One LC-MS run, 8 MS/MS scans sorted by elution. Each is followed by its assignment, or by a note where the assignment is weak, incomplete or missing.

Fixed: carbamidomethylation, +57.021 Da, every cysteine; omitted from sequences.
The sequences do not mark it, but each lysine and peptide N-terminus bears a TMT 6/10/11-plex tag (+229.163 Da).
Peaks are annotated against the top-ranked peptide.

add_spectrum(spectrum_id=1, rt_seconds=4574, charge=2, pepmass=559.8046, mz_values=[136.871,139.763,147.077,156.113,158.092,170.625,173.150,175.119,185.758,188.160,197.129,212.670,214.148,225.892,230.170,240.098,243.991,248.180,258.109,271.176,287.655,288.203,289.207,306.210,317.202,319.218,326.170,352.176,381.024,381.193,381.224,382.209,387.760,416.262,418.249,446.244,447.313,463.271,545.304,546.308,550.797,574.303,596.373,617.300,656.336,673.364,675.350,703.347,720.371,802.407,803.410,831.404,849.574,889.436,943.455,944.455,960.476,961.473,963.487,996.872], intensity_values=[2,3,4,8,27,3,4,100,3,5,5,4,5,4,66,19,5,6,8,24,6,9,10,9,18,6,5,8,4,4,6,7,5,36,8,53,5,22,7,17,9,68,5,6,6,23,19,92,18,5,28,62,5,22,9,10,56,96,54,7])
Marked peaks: 158.092 is y1-NH3, 175.119 is y1, 230.170 is intact tag, 240.098 is int. EQ-H2O, 258.109 is int. EQ, 271.176 is y2-NH3, 288.203 is y2, 289.207 is a1, 317.202 is b1, 416.262 is y3, 418.249 is a2, 446.244 is b2, 545.304 is y4, 546.308 is a3, 550.797 is precursor-H2O++, 574.303 is b3, 656.336 is y5-NH3, 673.364 is y5, 675.350 is a4, 703.347 is b4, 802.407 is y6, 803.410 is a5, 831.404 is b5
Sequence: SEQEQLR (prob. 0.99)
Modifications: only the fixed ones
Error: +1.4 ppm
Residues whose order the peaks leave open: none

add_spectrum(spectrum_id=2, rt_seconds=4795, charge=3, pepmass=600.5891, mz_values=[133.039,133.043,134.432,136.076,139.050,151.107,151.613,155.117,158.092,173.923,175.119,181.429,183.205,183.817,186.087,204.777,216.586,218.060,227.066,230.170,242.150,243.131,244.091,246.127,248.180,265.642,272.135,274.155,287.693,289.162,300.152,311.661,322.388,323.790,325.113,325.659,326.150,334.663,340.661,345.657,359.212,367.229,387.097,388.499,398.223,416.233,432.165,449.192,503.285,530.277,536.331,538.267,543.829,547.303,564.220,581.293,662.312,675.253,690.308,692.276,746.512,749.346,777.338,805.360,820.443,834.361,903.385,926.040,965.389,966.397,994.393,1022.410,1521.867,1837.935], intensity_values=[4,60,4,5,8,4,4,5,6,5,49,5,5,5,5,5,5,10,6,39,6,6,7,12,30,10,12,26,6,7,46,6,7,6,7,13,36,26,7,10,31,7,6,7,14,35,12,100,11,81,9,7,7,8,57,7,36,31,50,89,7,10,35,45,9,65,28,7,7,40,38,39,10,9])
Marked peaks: 133.043 is imm. C(cam), 158.092 is y1-NH3, 175.119 is y1, 216.586 is y3-NH3++, 218.060 is int. GC, 230.170 is intact tag, 242.150 is int. IQ, 244.091 is int. QD, 272.135 is y2-NH3, 289.162 is y2, 359.212 is b1, 398.223 is b2-H2O, 416.233 is b2, 432.165 is y3-NH3, 449.192 is y3, 530.277 is b3, 564.220 is y4, 662.312 is a4, 675.253 is y5-NH3, 690.308 is b4, 692.276 is y5, 749.346 is a5, 777.338 is b5, 805.360 is y6, 834.361 is b6, 965.389 is y7, 966.397 is a7, 994.393 is b7, 1022.410 is y8
Sequence: EGNCSGCIQDCNR picked at isotope +1 (prob. 0.99)
Modifications: only the fixed ones
Residues whose order the peaks leave open: none

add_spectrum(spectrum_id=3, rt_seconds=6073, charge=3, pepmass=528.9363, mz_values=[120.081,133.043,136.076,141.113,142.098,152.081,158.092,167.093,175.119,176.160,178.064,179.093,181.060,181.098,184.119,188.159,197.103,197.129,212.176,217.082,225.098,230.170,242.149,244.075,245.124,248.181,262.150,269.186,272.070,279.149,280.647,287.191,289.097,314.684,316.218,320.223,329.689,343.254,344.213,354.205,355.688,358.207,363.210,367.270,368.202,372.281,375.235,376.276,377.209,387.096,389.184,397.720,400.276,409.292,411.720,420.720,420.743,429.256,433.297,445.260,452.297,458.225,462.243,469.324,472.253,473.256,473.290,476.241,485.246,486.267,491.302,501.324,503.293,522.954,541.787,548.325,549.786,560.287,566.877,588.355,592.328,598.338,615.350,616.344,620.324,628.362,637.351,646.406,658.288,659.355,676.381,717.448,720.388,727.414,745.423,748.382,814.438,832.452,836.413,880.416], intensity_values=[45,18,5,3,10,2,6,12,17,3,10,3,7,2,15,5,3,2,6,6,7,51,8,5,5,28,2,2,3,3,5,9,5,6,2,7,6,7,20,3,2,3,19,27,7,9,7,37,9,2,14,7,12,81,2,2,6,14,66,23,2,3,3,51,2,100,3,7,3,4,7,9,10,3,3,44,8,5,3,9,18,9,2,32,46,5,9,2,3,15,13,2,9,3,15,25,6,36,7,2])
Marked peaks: 120.081 is imm. F, 133.043 is imm. C(cam), 230.170 is intact tag, 316.218 is a1, 329.689 is y4-H2O++, 344.213 is b1, 376.276 is y1, 433.297 is y2, 445.260 is a2, 473.256 is b2, 548.325 is y3, 592.328 is a3, 620.324 is b3, 659.355 is y4-NH3, 676.381 is y4, 720.388 is a4, 748.382 is b4, 836.413 is y5
Sequence: NEFQCQDGK picked at isotope +1 (prob. 0.99)
Modifications: only the fixed ones
Residues whose order the peaks leave open: none

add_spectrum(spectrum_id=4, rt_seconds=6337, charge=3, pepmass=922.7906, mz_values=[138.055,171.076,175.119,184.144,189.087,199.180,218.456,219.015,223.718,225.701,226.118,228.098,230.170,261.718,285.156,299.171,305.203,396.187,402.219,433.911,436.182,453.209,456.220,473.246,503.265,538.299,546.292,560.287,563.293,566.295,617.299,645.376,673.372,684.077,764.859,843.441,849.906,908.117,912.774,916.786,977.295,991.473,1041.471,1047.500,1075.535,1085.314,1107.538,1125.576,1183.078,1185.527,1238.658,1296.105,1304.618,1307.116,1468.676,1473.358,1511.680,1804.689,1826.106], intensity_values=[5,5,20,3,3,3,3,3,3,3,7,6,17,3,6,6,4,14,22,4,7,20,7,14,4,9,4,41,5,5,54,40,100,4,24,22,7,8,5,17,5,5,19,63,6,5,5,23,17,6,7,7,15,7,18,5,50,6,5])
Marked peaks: 171.076 is int. P[+15.9949]G, 175.119 is y1, 226.118 is int. PQ, 228.098 is int. P[+15.9949]GG, 230.170 is intact tag, 299.171 is int. QGI, 396.187 is int. P[+15.9949]GPQ, 402.219 is b2, 453.209 is int. P[+15.9949]GPQG, 456.220 is y4-NH3, 473.246 is y4, 503.265 is b3, 560.287 is b4, 566.295 is int. P[+15.9949]GPQGI, 617.299 is y6, 645.376 is a5, 673.372 is b5, 764.859 is y16++, 843.441 is b7, 849.906 is y18++, 916.786 is precursor-H2O+++, 1041.471 is y10-NH3, 1047.500 is y22++, 1075.535 is b21++, 1125.576 is b10, 1183.078 is y25++, 1185.527 is y12-NH3, 1238.658 is b11, 1511.680 is y16-NH3
Sequence: GDTGLP[+15.9949]GPQGIP[+15.9949]GGVGSP[+15.9949]GRDGSP[+15.9949]GQR (prob. 0.40)

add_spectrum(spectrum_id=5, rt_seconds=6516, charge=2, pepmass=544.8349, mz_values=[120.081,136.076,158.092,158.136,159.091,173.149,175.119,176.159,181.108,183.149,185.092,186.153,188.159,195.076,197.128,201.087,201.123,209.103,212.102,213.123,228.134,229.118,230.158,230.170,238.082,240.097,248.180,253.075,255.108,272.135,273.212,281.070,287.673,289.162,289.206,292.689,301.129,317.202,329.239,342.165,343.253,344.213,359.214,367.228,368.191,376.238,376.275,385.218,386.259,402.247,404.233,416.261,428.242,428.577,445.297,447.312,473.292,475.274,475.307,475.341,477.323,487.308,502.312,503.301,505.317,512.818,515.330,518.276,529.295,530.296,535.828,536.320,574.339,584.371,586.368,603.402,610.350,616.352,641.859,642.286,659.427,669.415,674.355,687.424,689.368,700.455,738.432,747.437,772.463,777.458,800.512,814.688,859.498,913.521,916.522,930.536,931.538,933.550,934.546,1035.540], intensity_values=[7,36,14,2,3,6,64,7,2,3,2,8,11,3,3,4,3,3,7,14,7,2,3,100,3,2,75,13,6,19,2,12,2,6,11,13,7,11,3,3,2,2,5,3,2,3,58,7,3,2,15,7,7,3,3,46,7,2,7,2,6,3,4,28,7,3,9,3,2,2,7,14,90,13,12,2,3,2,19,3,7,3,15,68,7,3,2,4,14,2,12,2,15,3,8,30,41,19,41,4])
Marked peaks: 158.092 is y1-NH3, 175.119 is y1, 230.170 is intact tag, 272.135 is y2-NH3, 289.162 is y2, 289.206 is a1, 317.202 is b1, 376.238 is a2, 385.218 is y3-NH3, 402.247 is y3, 404.233 is b2, 475.307 is a3, 503.301 is b3, 515.330 is y4, 535.828 is precursor-H2O++, 536.320 is precursor-NH3++, 574.339 is b4, 586.368 is y5, 659.427 is a5, 669.415 is b5-H2O, 687.424 is b5, 772.463 is y7, 800.512 is b6
Sequence: SSVALINR (prob. 0.99)
Modifications: only the fixed ones
Error: -0.0 ppm
Residues whose order the peaks leave open: none

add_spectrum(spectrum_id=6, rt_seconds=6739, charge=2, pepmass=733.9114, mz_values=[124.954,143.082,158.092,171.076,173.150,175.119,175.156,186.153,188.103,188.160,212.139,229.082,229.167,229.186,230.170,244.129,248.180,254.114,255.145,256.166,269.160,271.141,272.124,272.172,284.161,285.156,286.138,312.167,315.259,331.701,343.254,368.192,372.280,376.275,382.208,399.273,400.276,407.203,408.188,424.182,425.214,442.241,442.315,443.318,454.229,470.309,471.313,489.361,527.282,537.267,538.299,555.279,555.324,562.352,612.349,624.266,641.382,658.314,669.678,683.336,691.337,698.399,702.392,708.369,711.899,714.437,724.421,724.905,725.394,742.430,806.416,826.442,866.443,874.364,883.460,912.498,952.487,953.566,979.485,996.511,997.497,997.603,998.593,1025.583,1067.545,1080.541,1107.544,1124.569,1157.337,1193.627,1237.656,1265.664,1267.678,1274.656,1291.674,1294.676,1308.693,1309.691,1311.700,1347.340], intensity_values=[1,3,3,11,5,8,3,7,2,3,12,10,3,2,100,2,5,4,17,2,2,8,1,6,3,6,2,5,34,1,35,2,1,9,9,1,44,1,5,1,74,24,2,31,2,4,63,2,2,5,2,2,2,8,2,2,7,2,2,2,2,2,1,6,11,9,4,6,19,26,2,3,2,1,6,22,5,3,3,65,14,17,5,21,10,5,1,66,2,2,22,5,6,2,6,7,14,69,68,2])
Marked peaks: 143.082 is int. P[+15.9949]G-CO, 158.092 is y1-NH3, 171.076 is int. P[+15.9949]G, 175.119 is y1, 230.170 is intact tag, 254.114 is int. P[+15.9949]GT-H2O, 255.145 is y2-NH3, 272.124 is int. P[+15.9949]GT, 272.172 is y2, 284.161 is int. P[+15.9949]GL, 312.167 is y3-NH3, 315.259 is a1, 343.254 is b1, 372.280 is a2, 400.276 is b2, 425.214 is y4-NH3, 442.241 is y4, 443.318 is a3, 454.229 is int. P[+15.9949]GLP[+15.9949]G, 471.313 is b3, 538.299 is y5-NH3, 555.279 is int. P[+15.9949]GTP[+15.9949]GL, 555.324 is y5, 612.349 is y6, 641.382 is b5, 708.369 is y7-NH3, 714.437 is a6, 724.421 is b6-H2O, 724.905 is precursor-H2O++, 725.394 is y7, 742.430 is b6, 826.442 is y8, 866.443 is y9-NH3, 883.460 is y9, 912.498 is b8, 979.485 is y10-NH3, 996.511 is y10, 1025.583 is b9, 1067.545 is y11, 1107.544 is y12-NH3, 1124.569 is y12
Sequence: LGAP[+15.9949]GTP[+15.9949]GLP[+15.9949]GPR (prob. 0.75)

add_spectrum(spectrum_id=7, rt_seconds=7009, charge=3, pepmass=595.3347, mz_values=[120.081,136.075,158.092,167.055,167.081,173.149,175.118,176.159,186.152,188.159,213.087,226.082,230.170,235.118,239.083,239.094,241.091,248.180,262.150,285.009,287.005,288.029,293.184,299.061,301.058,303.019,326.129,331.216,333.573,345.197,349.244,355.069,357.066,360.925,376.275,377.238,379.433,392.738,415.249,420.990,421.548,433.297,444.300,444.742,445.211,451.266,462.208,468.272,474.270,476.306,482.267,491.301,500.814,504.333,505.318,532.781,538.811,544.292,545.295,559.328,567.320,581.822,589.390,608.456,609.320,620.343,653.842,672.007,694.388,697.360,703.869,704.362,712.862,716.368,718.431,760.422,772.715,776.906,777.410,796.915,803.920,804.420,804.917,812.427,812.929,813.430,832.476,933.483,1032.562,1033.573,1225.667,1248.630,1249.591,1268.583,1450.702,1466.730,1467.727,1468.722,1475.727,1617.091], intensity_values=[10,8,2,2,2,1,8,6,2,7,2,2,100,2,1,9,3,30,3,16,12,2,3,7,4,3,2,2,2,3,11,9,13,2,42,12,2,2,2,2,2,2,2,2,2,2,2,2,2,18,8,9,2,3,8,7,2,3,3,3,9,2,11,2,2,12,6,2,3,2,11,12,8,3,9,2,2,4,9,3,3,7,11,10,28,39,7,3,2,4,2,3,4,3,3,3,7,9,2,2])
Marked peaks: 120.081 is imm. F, 230.170 is intact tag, 349.244 is a1, 376.275 is y1, 377.238 is b1, 476.306 is b2, 491.301 is y2, 532.781 is y7++, 581.822 is b8++, 589.390 is b3, 620.343 is y3, 653.842 is y9++, 718.431 is b4, 832.476 is b5, 933.483 is y6-NH3
Sequence: FVLENSSREDK picked at isotope +2 (prob. 0.99)
Modifications: only the fixed ones
Residues whose order the peaks leave open: S6-R8

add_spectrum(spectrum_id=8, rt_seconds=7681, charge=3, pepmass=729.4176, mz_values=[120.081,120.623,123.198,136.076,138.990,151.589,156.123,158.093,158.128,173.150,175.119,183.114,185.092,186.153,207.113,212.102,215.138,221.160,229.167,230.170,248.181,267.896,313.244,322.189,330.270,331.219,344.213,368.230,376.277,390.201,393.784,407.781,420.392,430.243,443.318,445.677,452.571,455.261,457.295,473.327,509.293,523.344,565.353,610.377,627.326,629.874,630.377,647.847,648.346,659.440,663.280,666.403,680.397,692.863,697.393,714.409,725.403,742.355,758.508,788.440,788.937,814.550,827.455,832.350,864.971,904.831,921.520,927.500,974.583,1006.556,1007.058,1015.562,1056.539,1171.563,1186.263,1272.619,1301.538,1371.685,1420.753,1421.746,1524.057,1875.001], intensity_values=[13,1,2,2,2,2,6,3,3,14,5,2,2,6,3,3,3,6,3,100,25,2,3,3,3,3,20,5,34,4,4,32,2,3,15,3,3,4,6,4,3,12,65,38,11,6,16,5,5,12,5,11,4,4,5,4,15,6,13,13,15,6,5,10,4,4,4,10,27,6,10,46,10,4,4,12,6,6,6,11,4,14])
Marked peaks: 120.081 is imm. F, 230.170 is intact tag, 344.213 is b1, 376.277 is y1, 407.781 is b3++, 457.295 is b2, 523.344 is y2, 565.353 is b6++, 610.377 is y3, 629.874 is b7++, 630.377 is b7++ isotope, 680.397 is b8++, 725.403 is y4, 788.440 is b10++, 788.937 is b10++ isotope, 814.550 is b3, 864.971 is y11++, 921.520 is y12++, 927.500 is y6, 1056.539 is y7, 1171.563 is y8, 1272.619 is y9, 1371.685 is y10
Sequence: NLKVTDETTDSFK picked at isotope +1 (prob. 0.99)
Modifications: only the fixed ones
Residues whose order the peaks leave open: none

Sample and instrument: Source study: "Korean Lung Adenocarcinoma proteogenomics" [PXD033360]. The sample analysed here came from Homo sapiens. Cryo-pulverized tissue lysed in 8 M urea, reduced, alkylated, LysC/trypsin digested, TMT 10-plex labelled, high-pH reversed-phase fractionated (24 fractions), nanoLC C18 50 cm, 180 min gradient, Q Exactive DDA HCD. Sample details: material: lung tissue; clinical group: never-smoker lung adenocarcinoma without EGFR or ALK alteration; extract: tryptic peptides, high-pH reversed-phase fraction, global proteome; fraction: 24. The proteins underwent trypsin digestion. Run on Q Exactive, fragmented with HCD.